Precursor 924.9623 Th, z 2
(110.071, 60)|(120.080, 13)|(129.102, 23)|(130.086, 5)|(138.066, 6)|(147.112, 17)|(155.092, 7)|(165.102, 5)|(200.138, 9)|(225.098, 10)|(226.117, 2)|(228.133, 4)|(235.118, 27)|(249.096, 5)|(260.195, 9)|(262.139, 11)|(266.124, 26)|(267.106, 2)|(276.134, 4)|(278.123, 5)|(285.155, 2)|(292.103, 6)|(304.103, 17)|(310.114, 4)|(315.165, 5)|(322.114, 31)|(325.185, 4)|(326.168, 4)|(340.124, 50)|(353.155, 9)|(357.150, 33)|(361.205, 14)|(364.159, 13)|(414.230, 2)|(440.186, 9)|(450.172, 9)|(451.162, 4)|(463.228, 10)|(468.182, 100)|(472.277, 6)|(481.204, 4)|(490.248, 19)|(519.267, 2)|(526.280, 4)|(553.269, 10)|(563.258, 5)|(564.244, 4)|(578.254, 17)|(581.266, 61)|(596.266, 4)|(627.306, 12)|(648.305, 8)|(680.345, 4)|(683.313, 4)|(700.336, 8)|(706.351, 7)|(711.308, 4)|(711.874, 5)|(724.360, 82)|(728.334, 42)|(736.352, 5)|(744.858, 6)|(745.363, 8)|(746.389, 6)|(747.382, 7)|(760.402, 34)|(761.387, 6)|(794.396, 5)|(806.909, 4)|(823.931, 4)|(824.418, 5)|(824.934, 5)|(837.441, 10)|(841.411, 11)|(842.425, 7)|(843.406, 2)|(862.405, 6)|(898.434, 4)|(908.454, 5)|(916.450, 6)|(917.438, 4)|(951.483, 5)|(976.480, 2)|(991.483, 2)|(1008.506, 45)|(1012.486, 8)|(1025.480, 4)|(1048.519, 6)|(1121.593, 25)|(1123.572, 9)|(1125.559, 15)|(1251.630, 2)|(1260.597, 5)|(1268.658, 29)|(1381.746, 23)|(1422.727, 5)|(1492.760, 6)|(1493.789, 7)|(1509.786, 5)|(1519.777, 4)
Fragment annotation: 147.112 y1 +K, 262.139 y2 +D, 361.205 y3 +V, 490.248 y4 +E, 627.306 y5 +H, 724.360 y6 +P, 837.441 y7 +L, 951.483 y8 +N, 1008.506 y9 +G, 1121.593 y10 +I, 1268.658 y11 +F, 1381.746 y12 +L, 1509.786 y13 +Q, 823.931 y14^2+ +H, 340.124 b3 +DSH, 468.182 b4 +Q, 581.266 b5 +L, 728.334 b6 +F, 841.411 b7 +I, 898.434 b8 +G, 1012.486 b9 +N, 1125.559 b10 +L, 680.345 b12^2+ +PH, 744.858 b13^2+ +E, 794.396 b14^2+ +V, 129.102 y1-H2O, 130.086 y1-NH3, 706.351 y6-H2O, 991.483 y9-NH3, 1251.630 y11-NH3, 1492.760 y13-NH3, 322.114 b3-H2O, 450.172 b4-H2O, 563.258 b5-H2O, 564.244 b5-NH3, 711.308 b6-NH3, 736.352 b13-NH3^2+, 440.186 a4, 553.269 a5, 700.336 a6, 916.450 prec-NH3^2+, 200.138 int. NL-CO, 225.098 int. SH, 228.133 int. NL, 235.118 int. PH, 249.096 int. HE-H2O, 266.124 int. HQ, 267.106 int. HE, 285.155 int. IGN, 325.185 int. NLP, 353.155 int. SHQ, 364.159 int. PHE, 463.228 int. PHEV, 481.204 int. HEVD, 578.254 int. PHEVD, 110.071 immonium H, 120.080 immonium F, 745.363 b13^2+ isotope
ID: DSHQLFIGNLPHEVDK, probability 0.99
Modified residues: none; Molecular formula: C82H125N23O26; Monoisotopic mass: 1847.9166 Da; Error: -3.5 ppm; Explained intensity: 78%; Bond coverage: 14 of 15; Observed mass: 1847.910 Da

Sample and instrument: Material from Homo sapiens was analysed. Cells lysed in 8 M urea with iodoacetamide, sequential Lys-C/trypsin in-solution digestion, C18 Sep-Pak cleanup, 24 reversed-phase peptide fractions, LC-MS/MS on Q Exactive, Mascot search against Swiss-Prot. Fragmentation mode: HCD.